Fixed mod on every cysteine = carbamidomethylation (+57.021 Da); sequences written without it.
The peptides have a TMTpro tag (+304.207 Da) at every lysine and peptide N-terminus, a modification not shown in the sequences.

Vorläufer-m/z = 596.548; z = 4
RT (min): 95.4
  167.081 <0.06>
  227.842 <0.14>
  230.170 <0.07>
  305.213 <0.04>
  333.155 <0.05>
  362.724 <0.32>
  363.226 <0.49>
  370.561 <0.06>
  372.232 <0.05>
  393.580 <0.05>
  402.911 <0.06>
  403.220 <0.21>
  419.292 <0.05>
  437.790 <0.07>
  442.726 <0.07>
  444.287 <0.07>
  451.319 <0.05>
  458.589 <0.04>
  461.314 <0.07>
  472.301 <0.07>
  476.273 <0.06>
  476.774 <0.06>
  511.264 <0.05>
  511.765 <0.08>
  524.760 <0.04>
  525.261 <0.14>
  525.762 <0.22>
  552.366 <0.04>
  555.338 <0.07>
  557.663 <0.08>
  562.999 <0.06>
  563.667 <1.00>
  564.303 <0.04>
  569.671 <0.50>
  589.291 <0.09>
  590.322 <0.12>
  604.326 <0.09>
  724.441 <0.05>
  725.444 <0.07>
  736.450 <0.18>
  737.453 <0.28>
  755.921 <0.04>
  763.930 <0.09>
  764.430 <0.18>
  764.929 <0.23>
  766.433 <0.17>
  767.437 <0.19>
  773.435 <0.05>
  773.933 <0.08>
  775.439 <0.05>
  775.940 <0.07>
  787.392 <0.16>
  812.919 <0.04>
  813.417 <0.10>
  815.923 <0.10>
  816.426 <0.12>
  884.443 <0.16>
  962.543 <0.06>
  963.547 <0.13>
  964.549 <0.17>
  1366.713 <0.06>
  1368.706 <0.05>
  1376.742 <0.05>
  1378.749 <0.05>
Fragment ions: 589.291 = y5; 787.392 = y7 +PT; 884.443 = y8 +P; 442.726 = y8^2; 437.790 = b2^2 +KH; 472.301 = b3-H3PO4^2; 604.326 = b5-H3PO4^2; 305.213 = whole tag
Peptide: KHS(+79.97)PS(+79.97)PPPPTPTESR (prob. 90%)
PTMs: phosphorylation on S3 and phosphorylation on S5; Chemical formula: C86[13C]14H163N23[15N]4O35P2; Source protein: SWI/SNF complex subunit SMARCC1 (SMARCC1, Q92922); Taxon: Homo sapiens

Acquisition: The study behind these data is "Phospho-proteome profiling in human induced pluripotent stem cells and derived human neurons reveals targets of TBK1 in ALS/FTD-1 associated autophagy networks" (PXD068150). Organism of origin: Homo sapiens. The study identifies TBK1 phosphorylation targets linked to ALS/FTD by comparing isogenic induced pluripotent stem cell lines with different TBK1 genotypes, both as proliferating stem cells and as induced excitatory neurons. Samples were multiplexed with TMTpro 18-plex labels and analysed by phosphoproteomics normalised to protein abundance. Sample details: method: TMTpro 18-plex, Orbitrap HCD MS2. The protease used was trypsin. How were the ions fragmented? By HCD.